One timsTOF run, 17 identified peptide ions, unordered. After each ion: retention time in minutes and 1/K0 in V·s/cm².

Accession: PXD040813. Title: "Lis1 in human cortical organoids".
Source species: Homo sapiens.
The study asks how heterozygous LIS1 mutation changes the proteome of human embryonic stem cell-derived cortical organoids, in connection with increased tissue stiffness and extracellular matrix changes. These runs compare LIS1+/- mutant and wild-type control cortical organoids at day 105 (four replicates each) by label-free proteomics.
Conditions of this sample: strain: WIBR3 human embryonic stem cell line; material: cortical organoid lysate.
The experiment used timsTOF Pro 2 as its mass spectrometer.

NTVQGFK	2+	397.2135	8.8	0.708
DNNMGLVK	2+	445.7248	20.1	0.777
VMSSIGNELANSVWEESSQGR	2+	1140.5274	64.3	1.178
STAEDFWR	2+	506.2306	36.5	0.805
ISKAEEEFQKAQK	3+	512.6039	11.3	0.779
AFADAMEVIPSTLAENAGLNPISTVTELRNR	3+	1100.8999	93.1	1.055
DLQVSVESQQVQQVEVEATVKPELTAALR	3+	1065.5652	103.3	1.024
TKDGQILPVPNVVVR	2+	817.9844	52.6	1.025
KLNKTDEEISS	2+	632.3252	8.2	0.891
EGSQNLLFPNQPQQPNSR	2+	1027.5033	43.8	1.104
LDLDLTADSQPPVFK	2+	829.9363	65.1	1.025
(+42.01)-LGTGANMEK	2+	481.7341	10.0	0.815
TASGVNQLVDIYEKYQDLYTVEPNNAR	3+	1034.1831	77.6	1.131
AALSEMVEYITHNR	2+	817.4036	62.7	1.062
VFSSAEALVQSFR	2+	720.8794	63.1	0.966
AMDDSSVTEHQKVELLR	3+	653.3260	33.4	0.862
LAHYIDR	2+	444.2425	10.3	0.813